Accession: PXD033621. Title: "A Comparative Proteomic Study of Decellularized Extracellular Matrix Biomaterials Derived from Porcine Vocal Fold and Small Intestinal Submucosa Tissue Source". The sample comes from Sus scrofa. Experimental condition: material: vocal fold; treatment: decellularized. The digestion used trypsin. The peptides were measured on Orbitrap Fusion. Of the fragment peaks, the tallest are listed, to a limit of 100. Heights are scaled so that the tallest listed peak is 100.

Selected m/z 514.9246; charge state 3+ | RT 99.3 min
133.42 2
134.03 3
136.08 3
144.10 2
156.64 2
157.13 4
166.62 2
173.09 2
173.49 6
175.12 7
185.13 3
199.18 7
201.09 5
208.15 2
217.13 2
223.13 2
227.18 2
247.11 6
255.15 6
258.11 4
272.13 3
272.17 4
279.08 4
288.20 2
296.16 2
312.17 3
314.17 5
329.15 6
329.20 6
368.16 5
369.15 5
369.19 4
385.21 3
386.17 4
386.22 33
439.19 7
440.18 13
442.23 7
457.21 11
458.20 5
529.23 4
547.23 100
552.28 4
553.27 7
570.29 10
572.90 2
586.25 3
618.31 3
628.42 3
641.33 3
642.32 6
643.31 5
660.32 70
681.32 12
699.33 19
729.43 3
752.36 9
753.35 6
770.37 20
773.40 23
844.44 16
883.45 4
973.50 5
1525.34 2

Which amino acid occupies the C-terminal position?
R = arginine.

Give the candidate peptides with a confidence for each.
QGAEALEALLC[Carboxymethyl]GGPR (very high, 99%)

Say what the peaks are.
internal AL-CO = 157.13, internal AE-CO = 173.09, y1 = 175.12, internal AL = 185.13, internal LL-CO = 199.18, internal AE = 201.09, internal LL = 227.18, y2-NH3 = 255.15, internal GAE = 258.11, internal AEA = 272.13, y2 = 272.17, internal EAL-H2O = 296.16, y3-NH3 = 312.17, internal EAL = 314.17, internal GAEA = 329.15, y3 = 329.20, b4-H2O = 368.16, b4-NH3 = 369.15, y4-NH3 = 369.19, internal AEAL = 385.21, b4 = 386.17, y4 = 386.22, b5-H2O = 439.19, b5-NH3 = 440.18, b5 = 457.21, y5 = 547.23, b6-H2O = 552.28, b6-NH3 = 553.27, b6 = 570.29, y6 = 660.32, b7-H2O = 681.32, b7 = 699.33, b8-H2O = 752.36, b8-NH3 = 753.35, b8 = 770.37, y7 = 773.40, y8 = 844.44, b9 = 883.45, y9 = 973.50

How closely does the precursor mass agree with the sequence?
The calculated value is m/z 514.9242, and the resulting error is +0.8 ppm.

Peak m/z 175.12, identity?
The peak at m/z 175.12 is the ion y1, which here means the last residue (R), charge 1+.

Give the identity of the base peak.
The peak at m/z 547.23 comes from y5, that is, the last 5 residues (CGGPR), charge 1+.